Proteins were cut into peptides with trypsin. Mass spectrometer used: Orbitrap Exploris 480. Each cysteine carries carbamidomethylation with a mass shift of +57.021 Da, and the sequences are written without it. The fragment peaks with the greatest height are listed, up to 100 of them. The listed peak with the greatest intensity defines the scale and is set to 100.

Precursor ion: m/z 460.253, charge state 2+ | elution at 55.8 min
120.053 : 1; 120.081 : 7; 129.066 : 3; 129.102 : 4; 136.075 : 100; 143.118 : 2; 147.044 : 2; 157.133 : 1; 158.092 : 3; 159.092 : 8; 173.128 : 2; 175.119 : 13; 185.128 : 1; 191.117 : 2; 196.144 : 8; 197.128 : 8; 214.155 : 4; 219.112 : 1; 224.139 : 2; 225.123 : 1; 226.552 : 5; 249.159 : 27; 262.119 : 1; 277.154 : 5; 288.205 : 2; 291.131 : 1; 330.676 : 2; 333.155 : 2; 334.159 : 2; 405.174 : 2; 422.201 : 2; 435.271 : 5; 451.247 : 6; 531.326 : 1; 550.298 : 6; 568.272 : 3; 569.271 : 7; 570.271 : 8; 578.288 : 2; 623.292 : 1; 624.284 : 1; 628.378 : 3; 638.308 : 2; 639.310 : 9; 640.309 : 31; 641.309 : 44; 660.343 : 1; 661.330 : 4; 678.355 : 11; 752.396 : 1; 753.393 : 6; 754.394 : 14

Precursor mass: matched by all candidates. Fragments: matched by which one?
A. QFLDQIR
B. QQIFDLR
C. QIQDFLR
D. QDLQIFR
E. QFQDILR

It's C: QIQDFLR.

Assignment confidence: 99%
Peak assignments: {"175.119": "y(1)", "288.205": "y(2)", "435.271": "y(3)", "550.298": "y(4)", "678.355": "y(5)", "158.092": "y(1)-NH3", "660.343": "y(5)-H2O", "661.330": "y(5)-NH3", "330.676": "y(5)-H2O²⁺", "224.139": "b(2)-H2O", "225.123": "b(2)-NH3", "214.155": "a(2)", "451.247": "p-H2O²⁺", "120.081": "Imm-F"}